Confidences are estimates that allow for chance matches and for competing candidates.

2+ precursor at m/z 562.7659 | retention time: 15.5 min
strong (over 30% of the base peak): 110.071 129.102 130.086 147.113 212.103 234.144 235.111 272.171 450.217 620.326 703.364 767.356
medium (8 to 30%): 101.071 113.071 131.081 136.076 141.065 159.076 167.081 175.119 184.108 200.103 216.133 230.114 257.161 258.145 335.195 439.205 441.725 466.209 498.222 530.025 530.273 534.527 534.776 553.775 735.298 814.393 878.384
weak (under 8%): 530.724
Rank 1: GTAQM[Oxidation]GIDTSK, near certain, 99%
Modifications: oxidation on M5
Chemical formula: C44H77N13O19S
Calculated monoisotopic mass: 1123.5179 Da
Protein match: Perilipin-4 (Plin4, O88492)
Organism: Mus musculus
Measured neutral mass: 1123.517 Da
Ion assignments: 129.102 [y1-18], 147.113 [y1], 620.326 [y6], 130.086 [y1-17], 212.103 [b3-18], 703.364 [y7-64], 767.356 [y7], 450.217 [y4], 234.144 [y2], 141.065 [b2-18], 335.195 [y3], 101.071 [Q immonium], 200.103 [AQ internal], 439.205 [y8-18^2], 878.384 [y8-17], 159.076 [b2], 131.081 [a2], 216.133 [y2-18], 230.114 [b3]

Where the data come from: The sample was prepared from Mus musculus. Conditions of this sample: material: brain lysate; extract: RNA pulldown eluate (biotin elution). The proteins had been digested by trypsin. For these measurements the instrument was Q Exactive HF.